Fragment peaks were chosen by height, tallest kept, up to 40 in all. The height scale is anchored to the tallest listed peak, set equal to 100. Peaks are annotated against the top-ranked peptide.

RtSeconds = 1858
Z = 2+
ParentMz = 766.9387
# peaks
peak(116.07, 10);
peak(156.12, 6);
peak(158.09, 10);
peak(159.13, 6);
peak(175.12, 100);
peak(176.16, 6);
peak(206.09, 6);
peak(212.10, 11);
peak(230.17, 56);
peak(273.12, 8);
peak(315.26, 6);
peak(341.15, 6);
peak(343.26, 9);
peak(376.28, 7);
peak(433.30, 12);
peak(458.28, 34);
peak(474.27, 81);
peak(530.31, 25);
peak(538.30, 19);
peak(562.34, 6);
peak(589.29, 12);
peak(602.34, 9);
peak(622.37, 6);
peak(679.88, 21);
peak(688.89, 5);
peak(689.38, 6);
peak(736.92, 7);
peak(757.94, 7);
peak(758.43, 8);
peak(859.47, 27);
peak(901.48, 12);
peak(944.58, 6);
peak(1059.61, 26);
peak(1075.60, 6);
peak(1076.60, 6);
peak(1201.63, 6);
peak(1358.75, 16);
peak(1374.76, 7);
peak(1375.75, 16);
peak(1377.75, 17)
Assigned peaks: {"158.09": "y1-NH3", "175.12": "y1", "230.17": "whole tag", "273.12": "y2-NH3", "315.26": "a1", "343.26": "b1", "458.28": "b2", "474.27": "y4", "530.31": "b5(2+)", "538.30": "y7(2+)", "589.29": "y5", "602.34": "internal DK(tmt)E", "622.37": "b7(2+)", "679.88": "b8(2+)", "757.94": "prec-H2O(2+)", "758.43": "prec-NH3(2+)", "944.58": "b4", "1059.61": "b5", "1075.60": "y7", "1076.60": "y7+i", "1358.75": "b8"}
ID: (tmt)-LDK(tmt)EN(deam)AIDR
Posterior probability: 0.50
Other possibilities: (tmt)-LDK(tmt)EN(deam)ALDR, 0.50
Observed mass: 1531.863 Da

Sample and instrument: The biological source of the sample is Mus musculus. enzyme=trypsin. Measured on Q Exactive (HCD).